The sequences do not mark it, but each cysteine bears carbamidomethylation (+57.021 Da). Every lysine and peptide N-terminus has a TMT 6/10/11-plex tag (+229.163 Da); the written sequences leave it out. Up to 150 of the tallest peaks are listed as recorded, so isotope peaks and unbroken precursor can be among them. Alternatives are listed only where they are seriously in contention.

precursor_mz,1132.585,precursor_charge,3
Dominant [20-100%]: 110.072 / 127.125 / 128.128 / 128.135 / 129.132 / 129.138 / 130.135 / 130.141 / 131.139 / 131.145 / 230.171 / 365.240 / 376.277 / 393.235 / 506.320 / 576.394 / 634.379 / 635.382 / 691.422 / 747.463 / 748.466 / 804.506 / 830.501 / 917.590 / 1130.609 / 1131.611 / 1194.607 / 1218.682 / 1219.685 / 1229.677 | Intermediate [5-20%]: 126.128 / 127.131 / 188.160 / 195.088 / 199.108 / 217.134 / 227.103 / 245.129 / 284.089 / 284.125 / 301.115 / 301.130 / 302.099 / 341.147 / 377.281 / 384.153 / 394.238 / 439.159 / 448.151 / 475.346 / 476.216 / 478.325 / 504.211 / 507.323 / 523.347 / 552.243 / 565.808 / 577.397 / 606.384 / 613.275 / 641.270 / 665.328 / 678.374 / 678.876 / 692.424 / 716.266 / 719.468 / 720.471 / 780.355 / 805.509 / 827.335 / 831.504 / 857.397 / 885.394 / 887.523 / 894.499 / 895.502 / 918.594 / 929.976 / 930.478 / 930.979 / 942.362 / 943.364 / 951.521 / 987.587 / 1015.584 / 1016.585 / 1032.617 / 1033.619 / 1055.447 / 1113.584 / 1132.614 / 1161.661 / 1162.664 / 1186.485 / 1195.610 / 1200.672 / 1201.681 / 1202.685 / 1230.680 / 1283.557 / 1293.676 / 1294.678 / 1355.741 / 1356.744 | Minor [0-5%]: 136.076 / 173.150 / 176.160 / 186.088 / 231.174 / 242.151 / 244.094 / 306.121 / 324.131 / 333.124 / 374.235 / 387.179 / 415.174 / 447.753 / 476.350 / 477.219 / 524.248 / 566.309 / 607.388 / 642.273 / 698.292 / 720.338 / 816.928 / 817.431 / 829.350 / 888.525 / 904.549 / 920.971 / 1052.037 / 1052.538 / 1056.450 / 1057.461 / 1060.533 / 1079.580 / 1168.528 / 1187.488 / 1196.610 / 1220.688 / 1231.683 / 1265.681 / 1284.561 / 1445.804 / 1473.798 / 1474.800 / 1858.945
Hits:
1. YLQLM[Oxidation]GQDVPFPEGGYHGEDLIDTVK (confidence 99%)
Modified residues: oxidation on M5 | Formula: C148[13C]8H237N33[15N]2O47S | Monoisotopic mass: 3394.7161 Da | Matched intensity: 87% | Backbone bonds with an ion: 21 of 25 | Source protein: Arginine--tRNA ligase (argS, B8FZ89) | Taxon: Desulfitobacterium hafniense | Order not shown by the fragments: P10-F11, P12-E13, G14-Y16
Identified fragments: y(1) 376.28; y(2) 475.35; y(3) 576.39; y(4) 691.42; y(5) 804.51; y(6) 917.59; y(7) 1032.62; y(8) 1161.66; y(9) 1218.68; y(10) 1355.74; y(10) 2+ 678.37; y(13) 2+ 816.93; y(15) 1858.95; y(15) 2+ 929.98; y(17) 2+ 1052.04; b(1) 393.24; b(2) 506.32; b(3) 634.38; b(4) 747.46; b(5) 894.50; b(6) 951.52; b(7) 1079.58; b(8) 1194.61; b(9) 1293.68; y(7)-NH3 1015.58; y(9)-H2O 1200.67; y(15)-H2O 2+ 920.97; b(5)-CH4SO 830.50; b(6)-CH4SO 887.52; b(8)-CH4SO 1130.61; b(9)-CH4SO 1229.68; b(11)-CH4SO 1473.80; a(1) 365.24; a(2) 478.33; a(3) 606.38; a(4) 719.47; a(9) 1265.68; internal GQ 186.09; internal HG 195.09; internal PE-CO 199.11; internal PF-CO 217.13; internal PE 227.10; internal LQ 242.15; internal QD 244.09; internal PF 245.13; internal GED-H2O 284.09; internal PEG 284.13; internal GQD 301.12; internal YH 301.13; internal GED 302.10; internal HGE-H2O 306.12; internal HGE 324.13; internal M[Oxidation]GQ 333.12; internal PEGG 341.15; internal GGYH 415.17; internal HGED 439.16; internal M[Oxidation]GQD 448.15; internal PEGGY 504.21; internal PEGGYH 641.27; Imm-H 110.07; Imm-Y 136.08; cleaved tag 230.17; tag reporter 126.13; tag reporter 127.13; tag reporter 127.13; tag reporter 128.13; tag reporter 128.14; tag reporter 129.13; tag reporter 129.14; tag reporter 130.14; tag reporter 130.14; tag reporter 131.14; tag reporter 131.15; cleaved tag isotope 231.17; y(1) isotope 377.28; b(1) isotope 394.24; y(2) isotope 476.35; b(2) isotope 507.32; y(3) isotope 577.40; a(3) isotope 607.39; b(3) isotope 635.38; internal PEGGYH isotope 642.27; y(10) 2+ isotope 678.88; y(4) isotope 692.42; a(4) isotope 720.47; b(4) isotope 748.47; y(5) isotope 805.51; y(13) 2+ isotope 817.43; b(5)-CH4SO isotope 831.50; b(6)-CH4SO isotope 888.53; b(5) isotope 895.50; y(6) isotope 918.59; y(15) 2+ isotope 930.48; y(15) 2+ 2nd isotope 930.98; y(7)-NH3 isotope 1016.59; y(7) isotope 1033.62; y(17) 2+ isotope 1052.54; b(8)-CH4SO isotope 1131.61; b(8)-CH4SO 2nd isotope 1132.61; y(8) isotope 1162.66; b(8) isotope 1195.61; b(8) 2nd isotope 1196.61; y(9) isotope 1219.69; y(9) 2nd isotope 1220.69; b(9)-CH4SO isotope 1230.68; b(9)-CH4SO 2nd isotope 1231.68; b(9) isotope 1294.68; y(10) isotope 1356.74; b(11)-CH4SO isotope 1474.80

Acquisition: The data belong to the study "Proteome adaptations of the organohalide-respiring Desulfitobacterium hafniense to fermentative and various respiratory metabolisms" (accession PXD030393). Derived from Desulfitobacterium hafniense DCB-2. Sample conditions: strain: DCB-2; material: cells; extract: OFF-Gel peptide fraction; fraction: 01. For digestion, trypsin was used. Setup: Orbitrap Fusion Lumos, HCD.